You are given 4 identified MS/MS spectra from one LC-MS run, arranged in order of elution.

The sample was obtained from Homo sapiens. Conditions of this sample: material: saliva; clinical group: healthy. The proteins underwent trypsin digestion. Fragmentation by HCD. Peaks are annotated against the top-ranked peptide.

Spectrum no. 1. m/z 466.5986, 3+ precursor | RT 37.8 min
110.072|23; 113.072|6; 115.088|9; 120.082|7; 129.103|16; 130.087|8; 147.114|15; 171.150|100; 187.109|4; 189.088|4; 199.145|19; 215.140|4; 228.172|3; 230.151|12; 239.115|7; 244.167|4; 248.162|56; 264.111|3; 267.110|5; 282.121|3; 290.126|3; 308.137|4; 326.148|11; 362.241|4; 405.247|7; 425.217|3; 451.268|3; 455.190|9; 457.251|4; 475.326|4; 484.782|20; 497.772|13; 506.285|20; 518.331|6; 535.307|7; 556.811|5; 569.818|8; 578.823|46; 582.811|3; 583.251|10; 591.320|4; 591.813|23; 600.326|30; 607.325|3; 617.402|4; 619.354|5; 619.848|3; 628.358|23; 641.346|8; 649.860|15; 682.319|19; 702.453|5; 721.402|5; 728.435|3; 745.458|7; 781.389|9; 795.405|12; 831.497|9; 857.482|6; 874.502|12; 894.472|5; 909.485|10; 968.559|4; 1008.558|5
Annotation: 147.114 y1; 248.162 y2; 405.247 y3; 518.331 y4; 617.402 y5; 745.458 y6; 874.502 y7; 506.285 y8^2+; 556.811 y9^2+; 600.326 y10^2+; 649.860 y11^2+; 199.145 b2; 781.389 b7; 129.103 y1-H2O; 130.087 y1-NH3; 230.151 y2-H2O; 728.435 y6-NH3; 857.482 y7-NH3; 497.772 y8-NH3^2+; 591.320 y10-H2O^2+; 591.813 y10-NH3^2+; 641.346 y11-NH3^2+; 171.150 a2; 187.109 int VS; 189.088 int ST; 239.115 int TH; 267.110 int HE; 308.137 int STH-H2O; 326.148 int STH; 425.217 int VSTH; 455.190 int STHE; 110.072 imm(H)
Proposed peptides:
#1 VVSTHEQVLR[Deamidated]TK (prob. 99%)

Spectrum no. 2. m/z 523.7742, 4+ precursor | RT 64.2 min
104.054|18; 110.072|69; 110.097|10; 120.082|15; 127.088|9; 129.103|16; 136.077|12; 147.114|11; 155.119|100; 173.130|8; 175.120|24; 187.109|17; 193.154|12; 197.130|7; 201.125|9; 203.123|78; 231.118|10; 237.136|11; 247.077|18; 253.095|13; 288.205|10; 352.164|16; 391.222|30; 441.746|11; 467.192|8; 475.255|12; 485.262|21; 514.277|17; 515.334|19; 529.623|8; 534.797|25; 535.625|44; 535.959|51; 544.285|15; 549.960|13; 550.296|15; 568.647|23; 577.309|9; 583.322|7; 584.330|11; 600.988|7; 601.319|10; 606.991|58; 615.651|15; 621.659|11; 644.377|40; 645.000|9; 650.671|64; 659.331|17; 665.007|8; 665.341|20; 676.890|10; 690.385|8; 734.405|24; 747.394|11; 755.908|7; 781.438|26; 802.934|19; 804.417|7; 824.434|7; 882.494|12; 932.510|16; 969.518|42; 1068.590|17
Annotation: 175.120 y1; 288.205 y2; 515.334 y4; 644.377 y5; 781.438 y6; 391.222 y6^2+; 441.746 y7^2+; 969.518 y8; 485.262 y8^2+; 1068.590 y9; 534.797 y9^2+; 584.330 y10^2+; 676.890 y12^2+; 734.405 y13^2+; 802.934 y14^2+; 535.625 y14^3+; 568.647 y15^3+; 606.991 y16^3+; 650.671 y17^3+; 187.109 int VS; 237.136 int VH; 247.077 int MD; 253.095 int HD; 352.164 int DVH; 467.192 int DVHD; 104.054 imm(M); 110.072 imm(H); 535.959 y14^3+ 13C
Proposed peptides:
#1 [Carbamyl]-VMDVHDGKVVSTHEQVLR (prob. 99%)

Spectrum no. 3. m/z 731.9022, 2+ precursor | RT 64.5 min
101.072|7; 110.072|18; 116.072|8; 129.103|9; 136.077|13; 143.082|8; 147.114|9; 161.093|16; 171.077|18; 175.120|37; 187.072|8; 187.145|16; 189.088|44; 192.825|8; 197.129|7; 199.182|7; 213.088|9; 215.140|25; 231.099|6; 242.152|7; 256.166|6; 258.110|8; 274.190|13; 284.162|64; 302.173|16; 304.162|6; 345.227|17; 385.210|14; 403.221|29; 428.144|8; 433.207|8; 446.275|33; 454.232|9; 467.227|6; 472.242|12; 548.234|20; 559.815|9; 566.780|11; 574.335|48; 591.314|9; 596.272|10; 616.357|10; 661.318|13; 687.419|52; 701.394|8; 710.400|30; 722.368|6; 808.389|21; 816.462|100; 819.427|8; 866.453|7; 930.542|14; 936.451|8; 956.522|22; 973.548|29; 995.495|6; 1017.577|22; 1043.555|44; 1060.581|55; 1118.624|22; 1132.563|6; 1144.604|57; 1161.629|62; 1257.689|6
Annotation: 175.120 y1; 274.190 y2; 345.227 y3; 446.275 y4; 574.335 y5; 687.419 y6; 816.462 y7; 973.548 y8; 1060.581 y9; 1161.629 y10; 189.088 b2; 302.173 b3; 403.221 b4; 956.522 y8-NH3; 1043.555 y9-NH3; 1144.604 y10-NH3; 1257.689 y11-NH3; 171.077 b2-H2O; 284.162 b3-H2O; 385.210 b4-H2O; 472.242 b5-H2O; 161.093 a2; 187.145 int TI-CO; 197.129 int TI-H2O; 215.140 int TI; 242.152 int IQ; 101.072 imm(Q)
Proposed peptides:
#1 STITSR[Deamidated]EIQTAVR (prob. 99%)

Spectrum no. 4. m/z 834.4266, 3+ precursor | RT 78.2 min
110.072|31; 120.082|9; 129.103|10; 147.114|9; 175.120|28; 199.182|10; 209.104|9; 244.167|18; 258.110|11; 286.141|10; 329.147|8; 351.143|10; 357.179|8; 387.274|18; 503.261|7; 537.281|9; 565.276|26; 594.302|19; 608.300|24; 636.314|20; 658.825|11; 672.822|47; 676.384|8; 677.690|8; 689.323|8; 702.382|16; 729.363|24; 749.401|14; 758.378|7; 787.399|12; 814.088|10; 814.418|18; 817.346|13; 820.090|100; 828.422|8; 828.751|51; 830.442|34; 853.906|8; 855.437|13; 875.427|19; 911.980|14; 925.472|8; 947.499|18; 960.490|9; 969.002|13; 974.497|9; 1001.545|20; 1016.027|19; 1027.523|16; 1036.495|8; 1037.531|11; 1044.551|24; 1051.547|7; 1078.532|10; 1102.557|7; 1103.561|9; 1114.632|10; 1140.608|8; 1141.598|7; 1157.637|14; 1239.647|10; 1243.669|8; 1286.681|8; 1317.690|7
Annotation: 175.120 y1; 387.274 y3; 702.382 y6; 830.442 y7; 1044.551 y9; 1157.637 y10; 1286.681 y11; 969.002 y18^2+; 1037.531 y19^2+; 286.141 b3; 357.179 b4; 565.276 b6; 636.314 b7; 749.401 b8; 1078.532 b12; 608.300 b13^2+; 672.822 b14^2+; 729.363 b15^2+; 1027.523 y9-NH3; 1140.608 y10-NH3; 960.490 y18-NH3^2+; 129.103 a2; 537.281 a6; 828.422 prec-H2O^3+; 828.751 prec-NH3^3+; 209.104 int AH; 258.110 int GEA; 329.147 int QAE; 110.072 imm(H)
Proposed peptides:
#1 VGEAAHALGNTGHEIGR[Deamidated]QAEDVIR (prob. 98%)